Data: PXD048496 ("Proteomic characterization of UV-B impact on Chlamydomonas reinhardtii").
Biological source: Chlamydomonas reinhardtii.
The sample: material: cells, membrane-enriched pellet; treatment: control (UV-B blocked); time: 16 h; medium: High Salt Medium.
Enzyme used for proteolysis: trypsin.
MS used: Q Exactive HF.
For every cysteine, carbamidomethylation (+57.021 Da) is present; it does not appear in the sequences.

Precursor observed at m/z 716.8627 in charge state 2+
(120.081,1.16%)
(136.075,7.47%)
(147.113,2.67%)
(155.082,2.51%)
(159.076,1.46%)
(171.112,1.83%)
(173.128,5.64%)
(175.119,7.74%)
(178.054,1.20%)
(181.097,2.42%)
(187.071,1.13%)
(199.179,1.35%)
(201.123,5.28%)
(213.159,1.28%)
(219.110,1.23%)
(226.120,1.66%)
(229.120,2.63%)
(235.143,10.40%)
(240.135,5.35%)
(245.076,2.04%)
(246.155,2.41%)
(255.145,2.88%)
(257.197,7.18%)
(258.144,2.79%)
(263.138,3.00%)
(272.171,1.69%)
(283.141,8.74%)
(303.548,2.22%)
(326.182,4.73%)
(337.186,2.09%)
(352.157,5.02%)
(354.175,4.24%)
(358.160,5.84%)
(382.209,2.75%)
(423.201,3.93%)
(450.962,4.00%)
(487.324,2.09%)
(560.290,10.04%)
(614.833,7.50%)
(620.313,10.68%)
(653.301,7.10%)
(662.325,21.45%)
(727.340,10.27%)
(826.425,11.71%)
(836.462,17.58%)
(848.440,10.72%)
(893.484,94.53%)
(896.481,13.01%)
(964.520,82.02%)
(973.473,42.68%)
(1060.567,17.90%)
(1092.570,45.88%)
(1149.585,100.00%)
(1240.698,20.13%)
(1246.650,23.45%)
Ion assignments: y1 +R = 175.119, y7 = 836.462, y8 +G = 893.484, y9 +A = 964.520, y11 +GA = 1092.570, y12 +G = 1149.585, y13 +P = 1246.650, b2 +DA = 187.071, y13-H2O^2 = 614.833, a2 = 159.076, internal PG = 155.082, internal APG = 226.120, internal APGG = 283.141, internal PGGAA = 354.175, imm. Y = 136.075
Putative peptide: DAPGGAAGSYNALIR
Conf.: firm, 99%
Modifications: none | Formula: C61H97N19O21 | Theoretical neutral mass: 1431.7106 Da | Matched intensity: 60% | Cleavages seen: 7 of 14 | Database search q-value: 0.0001 | Protein: CCAAT-binding factor domain-containing protein (CHLRE_01g068377v5, A0A2K3E8I4) | Protein positions: 621-635 | Residues the ladder does not order: D1-A2, G5-A6, S9-I14